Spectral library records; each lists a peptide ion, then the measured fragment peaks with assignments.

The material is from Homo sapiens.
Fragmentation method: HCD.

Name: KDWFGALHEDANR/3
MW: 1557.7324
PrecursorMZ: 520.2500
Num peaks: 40
110.071 91 imm. H
120.081 49 imm. F
129.102 100
130.065 11
130.086 9
133.043 19
136.075 49
147.112 14
159.091 31 imm. W
159.111 6
167.055 23
175.118 24 y1
207.111 8
226.118 8 b2-H2O
227.101 8 b2-NH3
237.120 12
274.118 13 internal DW-CO
276.134 7 internal FGA
299.061 46
300.061 47
301.058 10
302.112 17 internal DW
345.976 7
360.028 7
360.197 22 y3
363.703 11
371.166 27 y6 2+
416.037 12
475.225 17 y4
491.738 12 y9 2+
565.272 17 y10 2+
604.266 35 y5
625.823 9
649.796 7 y11-NH3 2+
658.313 8 y11 2+
715.823 7 y12 2+
741.325 24 y6
854.408 9 y7
982.463 17 y9
1129.537 8 y10
Confidence: secure

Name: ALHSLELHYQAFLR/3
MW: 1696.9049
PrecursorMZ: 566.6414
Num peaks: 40
110.071 100 imm. H
120.081 14 imm. F
129.102 4
136.075 16 imm. Y
157.133 15 a2
166.061 6
169.133 5
173.128 9 internal SL-CO
175.119 16 y1
199.180 5
201.122 8 internal SL
225.097 10 internal HS
251.150 8 internal LH
304.176 7 b3-H2O
322.187 7 b3
330.163 6 internal SLE
359.186 5
400.229 6
435.269 3 y3
467.227 5 internal HSLE
467.748 12 y7 2+
492.241 5
499.261 4
505.265 11 y12 3+
506.311 10 y4
524.293 5 y8 2+
552.312 4
580.308 10
600.350 5
617.340 4 y5-NH3
634.366 21 y5
640.316 5
651.342 5 b6
688.868 9 y11 2+
689.370 10 y11 2+ iso1
748.370 3
768.458 6
797.428 34 y6
934.485 12 y7
1047.567 4 y8
Confidence: secure

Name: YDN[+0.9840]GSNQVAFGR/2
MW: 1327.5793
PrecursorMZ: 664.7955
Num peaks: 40
110.072 15
120.081 22 imm. F
136.076 100 imm. Y
145.061 6 internal GS
147.113 6
175.119 18 y1
193.282 6
201.087 6
208.108 7
215.139 12
219.149 10
232.140 25 y2
233.092 15
243.134 9
251.103 24 a2
279.097 17 b2
379.209 26 y3
450.246 55 y4
549.315 31 y5
567.751 6
576.757 10
589.765 11
598.770 17
611.778 9
620.783 20
642.796 12
655.322 28
677.373 18 y6
785.324 10
791.416 19 y7
855.396 19
856.399 31
878.449 18 y8
935.467 20 y9
1022.495 7
1033.469 7 y10-NH3
1050.496 52 y10
1086.488 8
1102.535 7
1165.523 25 y11
Confidence: secure

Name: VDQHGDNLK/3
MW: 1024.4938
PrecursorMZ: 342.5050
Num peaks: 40
110.072 84 imm. H
129.066 20
129.102 71 y1-H2O
130.086 49 y1-NH3
133.061 74
147.113 76 y1
175.119 12
192.866 12
192.877 9
198.087 19
244.093 36 internal DQ
249.098 14
250.153 22
260.196 13 y2
287.098 12 internal GDN
353.157 11
369.188 11
374.239 21 y3
381.152 17 internal DQH
397.201 34 y7-H2O 2+
397.693 66 y7-NH3 2+
402.246 8
406.207 13 y7 2+
424.157 20 internal HGDN
446.200 15
454.713 12 y8-H2O 2+
455.207 27 y8-NH3 2+
463.720 100 y8 2+
489.268 9 y4
499.299 13
509.245 9 a5
535.189 13
537.242 25 b5
546.288 85 y5
553.199 14
650.217 10
665.343 10 y6-H2O
667.243 39
683.347 95 y6
780.329 17
Confidence: secure

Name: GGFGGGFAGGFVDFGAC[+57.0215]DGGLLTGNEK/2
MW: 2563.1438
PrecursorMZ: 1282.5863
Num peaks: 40
120.081 31 imm. F
138.055 24
282.109 31
300.119 29
303.907 11
319.141 10 b4
405.188 11 a6
413.202 11
421.187 27
433.183 23 b6
438.238 11
447.222 60 y4
548.268 76 y5
552.257 26
562.241 50 b7-H2O
606.267 12
623.296 24 a8
633.277 50 b8-H2O
651.286 14 b8
661.352 69 y6
690.297 13 b9-H2O
729.393 10
747.321 25 b10-H2O
765.336 59 b10
779.325 12
831.458 13 y8
850.362 24
888.478 100 y9
894.390 33 b11-H2O
1003.505 29 y10
1011.472 11 b12
1163.537 41 y11
1234.567 29 y12
1291.595 94 y13
1438.666 76 y14
1553.688 99 y15
1652.756 40 y16
1799.814 11 y17
1856.847 23 y18
1913.883 54 y19
Confidence: secure